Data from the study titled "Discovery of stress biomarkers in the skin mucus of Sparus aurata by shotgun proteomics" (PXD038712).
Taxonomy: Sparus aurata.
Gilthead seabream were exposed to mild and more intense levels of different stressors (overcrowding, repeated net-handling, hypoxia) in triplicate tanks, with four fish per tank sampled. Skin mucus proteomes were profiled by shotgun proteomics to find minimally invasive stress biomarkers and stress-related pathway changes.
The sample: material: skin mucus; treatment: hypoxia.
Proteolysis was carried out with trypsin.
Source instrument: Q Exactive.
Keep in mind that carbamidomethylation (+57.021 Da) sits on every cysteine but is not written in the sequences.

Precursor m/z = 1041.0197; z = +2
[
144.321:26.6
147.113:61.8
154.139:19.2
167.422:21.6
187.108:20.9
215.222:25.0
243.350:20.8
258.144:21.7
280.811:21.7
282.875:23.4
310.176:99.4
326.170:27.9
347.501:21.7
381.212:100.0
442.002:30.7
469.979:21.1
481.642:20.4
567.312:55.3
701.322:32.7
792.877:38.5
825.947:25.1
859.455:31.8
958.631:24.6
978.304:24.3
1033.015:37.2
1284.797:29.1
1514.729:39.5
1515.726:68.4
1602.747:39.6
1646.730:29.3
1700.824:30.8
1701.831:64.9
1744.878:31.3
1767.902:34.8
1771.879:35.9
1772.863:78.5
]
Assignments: 147.11 y1 +K, 310.18 y2 +Y, 381.21 y3 +A, 567.31 y5 +SV, 701.32 b12²⁺, 1514.73 b13 +L, 1700.82 b15 +SV, 1771.88 b16 +A, 792.88 b14-NH3²⁺, 258.14 SVA internal, 1515.73 b13 M+1
Candidate: MGQDLTNEERNLLSVAYK - fairly high
Molecular formula: C88H145N25O31S
Calculated monoisotopic mass: 2080.0259 Da
From protein: 14-3-3 domain-containing protein (ywhaq, A0A671YPV9)
Protein's organism: Sparus aurata
Neutral mass: 2080.025 Da